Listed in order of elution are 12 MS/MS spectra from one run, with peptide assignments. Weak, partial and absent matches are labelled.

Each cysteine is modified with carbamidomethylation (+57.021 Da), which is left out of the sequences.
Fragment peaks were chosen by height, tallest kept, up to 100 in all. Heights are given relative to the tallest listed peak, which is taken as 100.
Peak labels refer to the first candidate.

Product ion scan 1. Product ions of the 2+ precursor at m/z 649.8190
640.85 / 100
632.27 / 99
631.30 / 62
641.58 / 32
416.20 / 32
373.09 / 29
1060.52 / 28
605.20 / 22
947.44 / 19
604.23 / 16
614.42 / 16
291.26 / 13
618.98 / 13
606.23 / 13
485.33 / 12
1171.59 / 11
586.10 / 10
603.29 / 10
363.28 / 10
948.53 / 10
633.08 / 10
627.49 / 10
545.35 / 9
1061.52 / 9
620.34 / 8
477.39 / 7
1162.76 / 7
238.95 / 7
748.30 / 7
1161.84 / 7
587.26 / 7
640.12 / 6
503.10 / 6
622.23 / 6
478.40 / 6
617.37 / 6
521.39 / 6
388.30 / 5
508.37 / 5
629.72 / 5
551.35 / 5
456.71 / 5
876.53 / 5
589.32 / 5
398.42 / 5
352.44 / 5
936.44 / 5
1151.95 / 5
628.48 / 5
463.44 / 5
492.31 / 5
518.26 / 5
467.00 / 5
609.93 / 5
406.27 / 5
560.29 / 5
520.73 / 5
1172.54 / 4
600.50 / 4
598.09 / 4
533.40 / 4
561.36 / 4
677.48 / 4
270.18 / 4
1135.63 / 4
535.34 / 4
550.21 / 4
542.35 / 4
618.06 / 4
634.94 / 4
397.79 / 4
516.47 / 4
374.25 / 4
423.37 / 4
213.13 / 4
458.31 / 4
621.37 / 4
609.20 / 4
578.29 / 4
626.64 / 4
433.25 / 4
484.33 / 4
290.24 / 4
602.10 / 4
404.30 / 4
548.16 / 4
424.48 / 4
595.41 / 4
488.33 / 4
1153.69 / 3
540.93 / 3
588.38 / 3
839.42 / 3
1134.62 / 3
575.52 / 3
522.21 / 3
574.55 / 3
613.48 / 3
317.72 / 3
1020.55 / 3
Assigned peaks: y3 (363.28); y4 (492.31); y7 (748.30); y8 (876.53); y9 (947.44); y10 (1060.52); b4 (423.37); b5 (551.35); b6 (622.23); b9 (936.44); y5-H2O (545.35); b5-H2O (533.40); b6-H2O (604.23); b6-NH3 (605.20); b10-NH3 (1020.55); parent-H2O 2+ (640.85); y9 iso1 (948.53); y10 iso1 (1061.52)
Sequence: HTIAQANAETDK (0.98)
Monoisotopic mass: 1297.6262 Da | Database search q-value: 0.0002 | Observed mass: 1297.623 Da | Order not fixed by the main ion series: H1-T2, N7-A8, T10-K12

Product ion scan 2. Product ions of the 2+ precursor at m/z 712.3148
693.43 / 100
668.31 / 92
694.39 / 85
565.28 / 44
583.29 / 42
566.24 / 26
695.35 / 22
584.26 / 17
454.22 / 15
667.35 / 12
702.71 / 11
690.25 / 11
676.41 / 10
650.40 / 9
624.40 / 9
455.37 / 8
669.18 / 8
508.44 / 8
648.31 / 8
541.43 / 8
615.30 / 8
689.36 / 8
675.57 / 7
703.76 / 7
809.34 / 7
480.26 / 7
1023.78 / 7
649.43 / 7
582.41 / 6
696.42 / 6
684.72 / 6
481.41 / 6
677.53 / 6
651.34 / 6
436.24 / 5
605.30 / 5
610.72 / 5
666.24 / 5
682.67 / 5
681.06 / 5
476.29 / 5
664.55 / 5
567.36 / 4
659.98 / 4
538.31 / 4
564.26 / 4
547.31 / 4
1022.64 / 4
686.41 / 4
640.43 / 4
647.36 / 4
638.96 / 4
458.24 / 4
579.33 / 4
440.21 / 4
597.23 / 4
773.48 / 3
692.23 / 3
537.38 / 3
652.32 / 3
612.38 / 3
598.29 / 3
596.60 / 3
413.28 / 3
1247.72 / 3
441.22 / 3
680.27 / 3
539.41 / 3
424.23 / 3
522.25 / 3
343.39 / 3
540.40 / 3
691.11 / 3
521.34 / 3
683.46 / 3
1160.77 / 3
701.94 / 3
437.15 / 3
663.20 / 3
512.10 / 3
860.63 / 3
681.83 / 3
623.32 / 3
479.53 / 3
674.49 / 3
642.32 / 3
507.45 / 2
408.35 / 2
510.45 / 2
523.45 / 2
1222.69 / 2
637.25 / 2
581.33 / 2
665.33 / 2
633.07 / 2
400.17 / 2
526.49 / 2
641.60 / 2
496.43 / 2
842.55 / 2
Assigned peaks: y6 (564.26); y9 (809.34); b6 (615.30); b8 (773.48); b6-H2O (597.23); a5 (458.24)
Sequence: LTAEAESASGDSQAS (0.90)
Monoisotopic mass: 1422.6110 Da | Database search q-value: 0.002 | Observed mass: 1422.615 Da | Order not fixed by the main ion series: L1-E6, S7-A8, G10-S15

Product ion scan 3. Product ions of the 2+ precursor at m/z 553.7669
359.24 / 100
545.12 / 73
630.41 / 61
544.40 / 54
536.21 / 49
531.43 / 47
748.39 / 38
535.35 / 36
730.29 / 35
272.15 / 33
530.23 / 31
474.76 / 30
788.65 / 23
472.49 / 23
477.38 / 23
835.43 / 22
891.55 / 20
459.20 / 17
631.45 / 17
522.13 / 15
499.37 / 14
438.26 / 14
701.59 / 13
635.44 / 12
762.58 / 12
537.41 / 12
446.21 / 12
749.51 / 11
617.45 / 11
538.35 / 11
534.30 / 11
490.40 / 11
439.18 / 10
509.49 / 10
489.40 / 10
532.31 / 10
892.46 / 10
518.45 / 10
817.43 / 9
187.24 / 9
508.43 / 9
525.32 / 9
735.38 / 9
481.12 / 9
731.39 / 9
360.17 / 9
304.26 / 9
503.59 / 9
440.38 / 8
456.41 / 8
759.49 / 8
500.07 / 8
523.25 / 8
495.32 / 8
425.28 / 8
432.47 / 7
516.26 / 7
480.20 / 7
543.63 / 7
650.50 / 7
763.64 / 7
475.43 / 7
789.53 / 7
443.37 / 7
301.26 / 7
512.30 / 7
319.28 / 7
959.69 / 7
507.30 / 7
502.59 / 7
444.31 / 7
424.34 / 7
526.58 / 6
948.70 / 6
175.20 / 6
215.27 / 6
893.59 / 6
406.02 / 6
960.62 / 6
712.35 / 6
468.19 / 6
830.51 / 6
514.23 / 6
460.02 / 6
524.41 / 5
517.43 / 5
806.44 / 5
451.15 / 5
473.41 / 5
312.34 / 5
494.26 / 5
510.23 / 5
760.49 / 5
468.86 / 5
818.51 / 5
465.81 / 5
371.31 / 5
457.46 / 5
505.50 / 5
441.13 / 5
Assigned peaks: y1 (175.20); y2 (272.15); y3 (359.24); y4 (472.49); y6 (630.41); y7 (701.59); y8 (788.65); y9 (948.70); y9 2+ (474.76); b3 (319.28); b5 (477.38); b7 (635.44); b8 (748.39); b9 (835.43); b3-H2O (301.26); b5-H2O (459.20); b6-H2O (530.23); b7-H2O (617.45); b9-H2O (817.43); parent-H2O 2+ (545.12); y3 iso1 (360.17); b5-H2O iso1 (460.02); y4 iso1 (473.41); y6 iso1 (631.45); b8 iso1 (749.51); y8 iso1 (789.53); b9-H2O iso1 (818.51)
Sequence: GTCSAASLSPR (0.99)
Monoisotopic mass: 1105.5186 Da | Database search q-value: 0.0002 | Observed mass: 1105.519 Da | Order not fixed by the main ion series: G1-T2, A6-S7

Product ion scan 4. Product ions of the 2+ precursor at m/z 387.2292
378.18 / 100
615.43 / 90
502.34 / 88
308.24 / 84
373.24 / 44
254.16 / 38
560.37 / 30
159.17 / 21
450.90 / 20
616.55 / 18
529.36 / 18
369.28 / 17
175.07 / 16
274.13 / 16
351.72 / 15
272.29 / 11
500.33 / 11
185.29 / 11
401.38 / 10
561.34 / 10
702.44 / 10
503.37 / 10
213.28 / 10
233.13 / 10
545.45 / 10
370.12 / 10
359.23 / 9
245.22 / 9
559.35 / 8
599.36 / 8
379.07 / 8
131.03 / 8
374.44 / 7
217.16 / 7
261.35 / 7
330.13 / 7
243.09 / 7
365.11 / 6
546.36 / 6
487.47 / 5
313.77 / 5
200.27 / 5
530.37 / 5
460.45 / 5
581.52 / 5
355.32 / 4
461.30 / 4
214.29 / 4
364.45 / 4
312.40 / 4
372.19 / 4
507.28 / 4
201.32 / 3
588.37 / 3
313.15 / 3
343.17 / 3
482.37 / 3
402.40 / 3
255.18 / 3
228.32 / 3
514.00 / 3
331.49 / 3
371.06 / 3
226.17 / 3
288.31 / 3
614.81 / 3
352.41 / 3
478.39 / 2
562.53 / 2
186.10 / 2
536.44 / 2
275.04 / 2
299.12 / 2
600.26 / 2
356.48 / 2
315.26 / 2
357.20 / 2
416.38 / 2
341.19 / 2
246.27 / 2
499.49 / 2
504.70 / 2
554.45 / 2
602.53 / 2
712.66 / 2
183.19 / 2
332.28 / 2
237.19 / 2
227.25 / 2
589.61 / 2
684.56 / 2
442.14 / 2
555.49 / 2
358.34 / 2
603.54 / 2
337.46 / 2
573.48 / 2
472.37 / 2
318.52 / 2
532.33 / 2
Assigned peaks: y1 (175.07); y2 (274.13); y3 (373.24); y4 (502.34); y5 (615.43); y5 2+ (308.24); y6 (702.44); y6 2+ (351.72); b2 (159.17); b3 (272.29); b4 (401.38); b5 (500.33); b6 (599.36); b3-H2O (254.16); b5-H2O (482.37); a2 (131.03); parent-H2O 2+ (378.18); b4 iso1 (402.40); y4 iso1 (503.37); b6 iso1 (600.26); y5 iso1 (616.55)
Sequence: ASLEVVR (0.99)
Monoisotopic mass: 772.4443 Da | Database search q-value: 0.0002 | Observed mass: 772.444 Da | Order not fixed by the main ion series: none

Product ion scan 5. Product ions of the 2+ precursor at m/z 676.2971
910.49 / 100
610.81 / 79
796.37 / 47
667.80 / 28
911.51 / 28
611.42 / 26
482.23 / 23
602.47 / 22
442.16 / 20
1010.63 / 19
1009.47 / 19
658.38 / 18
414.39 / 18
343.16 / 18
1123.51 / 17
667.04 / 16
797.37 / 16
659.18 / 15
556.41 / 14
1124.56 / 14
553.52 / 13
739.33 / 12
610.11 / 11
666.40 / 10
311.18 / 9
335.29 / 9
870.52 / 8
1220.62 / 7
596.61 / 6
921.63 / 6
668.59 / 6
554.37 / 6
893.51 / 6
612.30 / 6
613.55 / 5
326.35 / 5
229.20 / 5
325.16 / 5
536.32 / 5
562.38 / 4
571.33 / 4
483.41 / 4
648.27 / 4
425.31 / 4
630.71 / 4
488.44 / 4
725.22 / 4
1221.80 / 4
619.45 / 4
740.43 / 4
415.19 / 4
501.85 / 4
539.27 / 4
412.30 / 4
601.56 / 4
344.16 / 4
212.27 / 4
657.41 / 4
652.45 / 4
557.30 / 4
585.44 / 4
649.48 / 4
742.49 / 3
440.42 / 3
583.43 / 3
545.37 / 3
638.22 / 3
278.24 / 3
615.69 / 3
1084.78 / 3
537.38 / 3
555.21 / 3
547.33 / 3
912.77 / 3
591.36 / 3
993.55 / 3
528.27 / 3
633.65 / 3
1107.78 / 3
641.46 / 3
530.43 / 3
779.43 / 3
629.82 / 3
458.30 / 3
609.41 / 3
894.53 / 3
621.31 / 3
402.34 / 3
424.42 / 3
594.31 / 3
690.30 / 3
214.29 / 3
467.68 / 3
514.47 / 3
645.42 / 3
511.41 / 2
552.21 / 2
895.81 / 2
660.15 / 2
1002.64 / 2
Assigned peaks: y2 (335.29); y3 (482.23); y5 (739.33); y6 (796.37); y7 (910.49); y8 (1009.47); y9 (1123.51); y10 (1220.62); y10 2+ (610.81); b2 (229.20); b3 (343.16); b4 (442.16); b5 (556.41); b8 (870.52); b3-H2O (325.16); b5-NH3 (539.27); b7-NH3 (725.22); a5 (528.27); y3 iso1 (483.41); b5 iso1 (557.30); y5 iso1 (740.43); y6 iso1 (797.37); y7 iso1 (911.51); y9 iso1 (1124.56); y10 iso1 (1221.80)
Sequence: MPNVNGEQFCR (0.99)
Monoisotopic mass: 1350.5809 Da | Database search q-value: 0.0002 | Observed mass: 1350.580 Da | Order not fixed by the main ion series: E7-Q8, C10-R11

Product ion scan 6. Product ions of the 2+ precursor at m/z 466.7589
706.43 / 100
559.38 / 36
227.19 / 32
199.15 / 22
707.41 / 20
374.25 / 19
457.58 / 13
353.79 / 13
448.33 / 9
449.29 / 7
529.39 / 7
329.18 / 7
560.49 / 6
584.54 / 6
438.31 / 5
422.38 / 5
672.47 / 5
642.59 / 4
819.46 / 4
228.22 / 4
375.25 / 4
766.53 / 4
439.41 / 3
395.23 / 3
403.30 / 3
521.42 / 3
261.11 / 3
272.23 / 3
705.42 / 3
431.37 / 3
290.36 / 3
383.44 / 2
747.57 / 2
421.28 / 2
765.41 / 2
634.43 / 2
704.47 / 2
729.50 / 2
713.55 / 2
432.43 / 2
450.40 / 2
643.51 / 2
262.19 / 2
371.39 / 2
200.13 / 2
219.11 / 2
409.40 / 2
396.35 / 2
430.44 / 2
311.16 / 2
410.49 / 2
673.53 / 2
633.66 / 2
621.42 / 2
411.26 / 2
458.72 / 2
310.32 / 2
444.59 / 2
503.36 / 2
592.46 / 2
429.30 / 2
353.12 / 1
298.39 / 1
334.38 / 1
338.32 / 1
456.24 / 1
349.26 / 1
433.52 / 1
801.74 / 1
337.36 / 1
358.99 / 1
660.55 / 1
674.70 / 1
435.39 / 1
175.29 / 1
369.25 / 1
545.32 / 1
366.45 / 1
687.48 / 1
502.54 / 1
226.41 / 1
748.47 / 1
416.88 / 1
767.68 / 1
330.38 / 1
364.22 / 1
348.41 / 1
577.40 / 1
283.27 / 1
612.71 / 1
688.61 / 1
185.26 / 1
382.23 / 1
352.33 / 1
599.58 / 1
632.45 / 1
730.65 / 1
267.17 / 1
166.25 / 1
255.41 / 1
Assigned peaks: y2 (272.23); y5 (559.38); y6 (706.43); y6 2+ (353.79); y7 (819.46); b2 (227.19); b3 (374.25); b4 (431.37); a2 (199.15); a4 (403.30); parent-H2O 2+ (457.58); b3 iso1 (375.25); y5 iso1 (560.49); y6 iso1 (707.41)
Sequence: LLFGTEPR (0.75)
Observed mass: 931.503 Da

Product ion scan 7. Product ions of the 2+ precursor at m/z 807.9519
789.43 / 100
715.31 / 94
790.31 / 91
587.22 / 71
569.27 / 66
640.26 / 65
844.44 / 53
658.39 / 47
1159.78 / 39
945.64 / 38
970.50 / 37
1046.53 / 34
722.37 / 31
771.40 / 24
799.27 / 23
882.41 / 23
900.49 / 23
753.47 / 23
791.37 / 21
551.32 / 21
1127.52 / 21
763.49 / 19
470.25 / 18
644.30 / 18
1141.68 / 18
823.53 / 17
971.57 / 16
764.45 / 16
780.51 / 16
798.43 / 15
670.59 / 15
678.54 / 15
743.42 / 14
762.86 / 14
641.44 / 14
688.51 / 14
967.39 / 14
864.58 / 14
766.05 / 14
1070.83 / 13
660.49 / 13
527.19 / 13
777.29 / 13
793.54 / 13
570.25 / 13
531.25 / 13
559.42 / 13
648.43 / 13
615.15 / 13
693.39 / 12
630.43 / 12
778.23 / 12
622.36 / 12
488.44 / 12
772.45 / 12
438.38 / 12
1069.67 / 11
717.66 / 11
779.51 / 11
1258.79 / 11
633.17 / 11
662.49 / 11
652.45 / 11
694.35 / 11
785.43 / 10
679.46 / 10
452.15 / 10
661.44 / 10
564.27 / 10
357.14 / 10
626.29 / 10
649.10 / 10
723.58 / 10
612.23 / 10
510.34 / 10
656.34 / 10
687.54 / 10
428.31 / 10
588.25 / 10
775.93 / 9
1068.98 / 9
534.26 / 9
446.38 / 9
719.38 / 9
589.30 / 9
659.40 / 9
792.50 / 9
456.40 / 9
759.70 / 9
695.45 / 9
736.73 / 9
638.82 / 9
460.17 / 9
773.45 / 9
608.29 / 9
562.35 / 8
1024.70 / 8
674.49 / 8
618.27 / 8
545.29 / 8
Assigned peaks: y4 (446.38); y6 (618.27); y7 (715.31); y8 (844.44); y9 (945.64); y10 (1046.53); y11 (1159.78); y12 (1258.79); y14 2+ (722.37); b4 (357.14); b5 (456.40); b6 (569.27); b7 (670.59); b8 (771.40); b9 (900.49); b6-H2O (551.32); b7-H2O (652.45); b8-H2O (753.47); b9-H2O (882.41); a5 or y4-H2O (428.31); b6 iso1 (570.25); b8 iso1 (772.45)
Sequence: TAALVLTTEPATAEVK (0.99)
Monoisotopic mass: 1613.8876 Da | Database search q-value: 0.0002 | Observed mass: 1613.889 Da | Order not fixed by the main ion series: T1-A2, A3-L4, A11-T12, A13-K16

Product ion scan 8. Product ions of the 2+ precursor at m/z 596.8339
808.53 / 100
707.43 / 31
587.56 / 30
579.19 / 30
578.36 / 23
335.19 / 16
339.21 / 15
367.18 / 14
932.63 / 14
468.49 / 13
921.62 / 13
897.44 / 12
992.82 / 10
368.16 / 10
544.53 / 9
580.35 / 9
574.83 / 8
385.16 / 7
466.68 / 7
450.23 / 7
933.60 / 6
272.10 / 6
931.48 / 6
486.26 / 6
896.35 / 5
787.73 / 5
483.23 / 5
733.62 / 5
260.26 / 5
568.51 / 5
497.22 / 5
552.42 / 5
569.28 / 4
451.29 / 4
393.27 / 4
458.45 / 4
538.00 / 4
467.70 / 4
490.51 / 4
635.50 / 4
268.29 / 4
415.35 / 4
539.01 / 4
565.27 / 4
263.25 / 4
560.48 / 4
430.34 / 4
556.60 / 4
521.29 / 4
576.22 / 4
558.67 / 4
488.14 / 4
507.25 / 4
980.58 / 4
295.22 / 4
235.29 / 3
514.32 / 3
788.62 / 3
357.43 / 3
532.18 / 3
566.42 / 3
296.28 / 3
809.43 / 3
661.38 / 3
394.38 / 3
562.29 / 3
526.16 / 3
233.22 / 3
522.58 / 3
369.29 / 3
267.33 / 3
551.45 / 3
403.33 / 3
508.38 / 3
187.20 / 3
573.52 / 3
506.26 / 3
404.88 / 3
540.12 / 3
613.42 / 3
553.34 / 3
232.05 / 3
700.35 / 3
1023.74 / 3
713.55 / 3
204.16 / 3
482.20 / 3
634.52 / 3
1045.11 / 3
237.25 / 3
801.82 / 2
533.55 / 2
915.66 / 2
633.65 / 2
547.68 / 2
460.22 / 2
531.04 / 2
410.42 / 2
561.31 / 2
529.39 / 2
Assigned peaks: y2 (260.26); y4 (430.34); y5 (544.53); y6 (707.43); y7 (808.53); y8 (921.62); y9 (992.82); b3 (272.10); b5 (486.26); b4-H2O (367.18); b5-H2O (468.49); parent-H2O 2+ (587.56); y7 iso1 (809.43)
Sequence: EAAITYNGLIK (0.99)
Monoisotopic mass: 1191.6499 Da | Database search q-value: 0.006 | Observed mass: 1191.653 Da | Order not fixed by the main ion series: E1-A2, G8-L9, I10-K11

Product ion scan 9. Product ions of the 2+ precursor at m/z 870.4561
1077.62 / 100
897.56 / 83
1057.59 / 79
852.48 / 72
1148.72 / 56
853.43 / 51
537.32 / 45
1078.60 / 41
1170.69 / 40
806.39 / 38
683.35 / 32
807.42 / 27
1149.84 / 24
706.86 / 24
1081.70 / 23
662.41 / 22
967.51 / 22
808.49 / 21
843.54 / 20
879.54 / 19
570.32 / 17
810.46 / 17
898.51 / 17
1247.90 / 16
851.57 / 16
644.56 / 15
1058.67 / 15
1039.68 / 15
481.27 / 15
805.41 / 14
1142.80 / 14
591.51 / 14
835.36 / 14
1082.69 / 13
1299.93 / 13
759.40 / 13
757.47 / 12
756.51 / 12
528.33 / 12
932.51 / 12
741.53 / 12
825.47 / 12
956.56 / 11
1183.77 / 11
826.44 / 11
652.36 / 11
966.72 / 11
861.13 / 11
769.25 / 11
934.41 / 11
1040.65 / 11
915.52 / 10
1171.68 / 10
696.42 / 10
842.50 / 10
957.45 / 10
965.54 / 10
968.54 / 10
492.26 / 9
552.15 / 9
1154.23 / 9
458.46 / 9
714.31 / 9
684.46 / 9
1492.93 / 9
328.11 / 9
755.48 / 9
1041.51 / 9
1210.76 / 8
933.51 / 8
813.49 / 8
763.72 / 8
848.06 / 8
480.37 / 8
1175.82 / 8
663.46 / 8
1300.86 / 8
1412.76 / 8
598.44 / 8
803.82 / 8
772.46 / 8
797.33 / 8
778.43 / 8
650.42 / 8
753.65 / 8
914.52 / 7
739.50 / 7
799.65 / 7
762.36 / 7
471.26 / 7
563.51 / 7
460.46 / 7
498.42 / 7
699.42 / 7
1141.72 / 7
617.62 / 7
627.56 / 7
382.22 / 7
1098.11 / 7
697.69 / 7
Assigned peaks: y4 (498.42); y6 (699.42); y8 (897.56); y9 (1057.59); y10 (1170.69); y11 2+ (650.42); y12 (1412.76); y13 2+ (756.51); b5 (570.32); b6 (683.35); b7 (843.54); b13 (1492.93); y4-H2O (480.37); y8-H2O (879.54); b7-H2O (825.47); b6 iso1 (684.46); y8 iso1 (898.51); y9 iso1 (1058.67); y10 iso1 (1171.68)
Sequence: DLVLELCPTSNLHTK (0.50); or DIVLELCPTSNLHTK (0.50)
The sequence fits with Ile and with Leu.
Observed mass: 1738.898 Da

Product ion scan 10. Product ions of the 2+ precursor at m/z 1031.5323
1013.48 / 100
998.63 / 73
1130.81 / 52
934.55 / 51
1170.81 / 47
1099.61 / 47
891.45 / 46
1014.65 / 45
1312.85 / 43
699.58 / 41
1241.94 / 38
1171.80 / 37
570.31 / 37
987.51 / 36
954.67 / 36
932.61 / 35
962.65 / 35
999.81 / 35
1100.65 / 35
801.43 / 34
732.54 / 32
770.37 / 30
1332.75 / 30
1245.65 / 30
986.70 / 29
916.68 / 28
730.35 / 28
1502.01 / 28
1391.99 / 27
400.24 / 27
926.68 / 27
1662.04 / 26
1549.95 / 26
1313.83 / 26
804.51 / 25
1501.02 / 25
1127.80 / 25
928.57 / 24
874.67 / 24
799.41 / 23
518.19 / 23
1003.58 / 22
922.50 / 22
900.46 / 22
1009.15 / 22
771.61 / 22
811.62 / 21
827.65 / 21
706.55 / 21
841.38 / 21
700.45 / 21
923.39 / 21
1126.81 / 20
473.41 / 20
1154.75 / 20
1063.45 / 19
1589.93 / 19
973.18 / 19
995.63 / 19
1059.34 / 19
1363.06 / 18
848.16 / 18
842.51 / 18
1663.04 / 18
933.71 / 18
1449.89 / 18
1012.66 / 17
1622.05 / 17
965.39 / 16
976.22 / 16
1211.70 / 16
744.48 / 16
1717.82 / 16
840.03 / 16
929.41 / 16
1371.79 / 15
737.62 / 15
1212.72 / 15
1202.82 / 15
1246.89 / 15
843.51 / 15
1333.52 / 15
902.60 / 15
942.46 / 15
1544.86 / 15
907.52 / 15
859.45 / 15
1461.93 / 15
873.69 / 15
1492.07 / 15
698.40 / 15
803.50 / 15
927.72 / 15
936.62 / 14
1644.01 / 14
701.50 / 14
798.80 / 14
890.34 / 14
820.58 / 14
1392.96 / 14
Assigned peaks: y4 (473.41); y7 (804.51); y8 (891.45); y9 (962.65); y11 (1130.81); y12 (1245.65); y13 (1332.75); y14 (1461.93); y15 (1622.05); y15 2+ (811.62); b6 (730.35); b8 (932.61); b15 (1589.93); b16 (1717.82); y8-H2O (873.69); y8-NH3 (874.67); b7-H2O (799.41); b8 iso1 (933.71)
Sequence: LLDVCESDPAASFAIQGLR (0.90)
Monoisotopic mass: 2061.0201 Da | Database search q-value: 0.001 | Observed mass: 2061.050 Da | Order not fixed by the main ion series: L1-V4, P9-A10, F13-I15, G17-R19

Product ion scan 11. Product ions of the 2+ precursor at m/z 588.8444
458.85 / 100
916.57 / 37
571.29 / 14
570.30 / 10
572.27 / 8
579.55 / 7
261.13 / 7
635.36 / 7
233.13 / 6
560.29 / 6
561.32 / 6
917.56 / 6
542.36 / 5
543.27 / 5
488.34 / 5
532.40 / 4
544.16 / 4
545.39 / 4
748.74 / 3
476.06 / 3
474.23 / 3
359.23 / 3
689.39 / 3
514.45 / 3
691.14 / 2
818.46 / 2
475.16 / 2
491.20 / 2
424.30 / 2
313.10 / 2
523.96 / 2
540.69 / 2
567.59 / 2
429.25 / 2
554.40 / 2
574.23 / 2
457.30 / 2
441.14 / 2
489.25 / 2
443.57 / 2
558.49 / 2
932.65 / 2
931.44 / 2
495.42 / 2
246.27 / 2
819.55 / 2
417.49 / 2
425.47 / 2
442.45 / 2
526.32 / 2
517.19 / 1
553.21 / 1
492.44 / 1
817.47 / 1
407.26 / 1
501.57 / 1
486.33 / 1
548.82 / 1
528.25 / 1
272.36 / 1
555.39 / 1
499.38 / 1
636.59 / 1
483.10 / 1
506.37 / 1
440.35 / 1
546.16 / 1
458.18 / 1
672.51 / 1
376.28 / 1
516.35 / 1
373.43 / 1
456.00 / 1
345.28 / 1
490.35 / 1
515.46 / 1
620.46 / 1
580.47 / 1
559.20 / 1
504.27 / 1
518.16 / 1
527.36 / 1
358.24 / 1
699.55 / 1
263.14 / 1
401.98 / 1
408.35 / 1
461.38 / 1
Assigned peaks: y3 (359.23); y4 (488.34); y5 (635.36); y8 (916.57); y8 2+ (458.85); y9 2+ (532.40); b2 (261.13); b5 (542.36); b6 (689.39); b7 (818.46); a2 (233.13); a5 (514.45); y4 iso1 (489.25); b7 iso1 (819.55); y8 iso1 (917.56)
Sequence: LFPALFELAR (0.99)
Monoisotopic mass: 1175.6703 Da | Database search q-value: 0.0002 | Observed mass: 1175.674 Da | Order not fixed by the main ion series: P3-L5, L8-R10

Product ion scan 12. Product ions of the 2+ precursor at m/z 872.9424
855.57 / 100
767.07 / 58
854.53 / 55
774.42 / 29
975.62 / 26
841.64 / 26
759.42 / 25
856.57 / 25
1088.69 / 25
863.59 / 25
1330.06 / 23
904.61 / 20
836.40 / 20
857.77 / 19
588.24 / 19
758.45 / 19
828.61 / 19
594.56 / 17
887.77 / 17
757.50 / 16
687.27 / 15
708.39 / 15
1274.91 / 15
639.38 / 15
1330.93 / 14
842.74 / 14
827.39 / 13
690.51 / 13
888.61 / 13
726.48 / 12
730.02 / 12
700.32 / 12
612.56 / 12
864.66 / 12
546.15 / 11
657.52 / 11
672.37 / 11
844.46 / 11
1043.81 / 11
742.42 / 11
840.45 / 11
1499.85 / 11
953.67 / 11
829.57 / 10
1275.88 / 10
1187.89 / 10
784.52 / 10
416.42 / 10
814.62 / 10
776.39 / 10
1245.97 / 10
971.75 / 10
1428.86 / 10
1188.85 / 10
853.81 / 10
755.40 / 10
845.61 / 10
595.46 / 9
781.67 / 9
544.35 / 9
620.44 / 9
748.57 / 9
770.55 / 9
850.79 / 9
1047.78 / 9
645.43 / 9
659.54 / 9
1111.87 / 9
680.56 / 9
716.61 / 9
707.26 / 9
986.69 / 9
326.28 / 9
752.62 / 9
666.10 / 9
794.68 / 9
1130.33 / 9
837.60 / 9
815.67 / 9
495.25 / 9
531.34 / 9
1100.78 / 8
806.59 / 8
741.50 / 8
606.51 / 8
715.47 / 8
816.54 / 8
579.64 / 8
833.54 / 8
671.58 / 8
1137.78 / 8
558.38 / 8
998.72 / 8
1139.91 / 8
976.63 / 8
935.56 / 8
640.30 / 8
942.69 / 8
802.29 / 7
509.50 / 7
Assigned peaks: y6 (645.43); y7 (776.39); y8 (904.61); y9 (975.62); y10 (1088.69); y11 (1187.89); y11 2+ (594.56); b5 (558.38); b6 (657.52); b7 (770.55); b8 (841.64); b10 (1100.78); b13 (1428.86); b14 (1499.85); y7-H2O (758.45); b3-H2O (326.28); b6-H2O (639.38); b7-H2O (752.62); b6-H2O iso1 (640.30); b8 iso1 (842.74); y9 iso1 (976.63); y11 iso1 (1188.85)
Sequence: EDVTLVLAQMQEAAAR (0.99)
Monoisotopic mass: 1743.8825 Da | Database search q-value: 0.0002 | Observed mass: 1743.870 Da | Order not fixed by the main ion series: E1-L5, Q11-A13, A15-R16

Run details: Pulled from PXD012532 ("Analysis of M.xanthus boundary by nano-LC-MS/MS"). Organism(s): Myxococcus xanthus DK 1622. Proteomics of Myxococcus xanthus colony boundaries formed between wild-type DK1622 and the incompatible immunity mutant ΔMXAN_0049 on agar plates. Cells from the boundary zone are compared with cells from non-boundary interaction zones (DK1622 against DK1622 and ΔMXAN_0049 against ΔMXAN_0049), with three biological replicates each. Conditions of this sample: strain: DK1622; material: colony cells from interaction zone; medium: CTT agar (1.5%); pairing: wild type with wild type (non-boundary); genotype: wild type. Cleavage enzyme: trypsin. The peptide ions were fragmented by CID; the mass spectrometer was LTQ Orbitrap Velos. Fragment masses are of low resolution, good to about 0.5 m/z.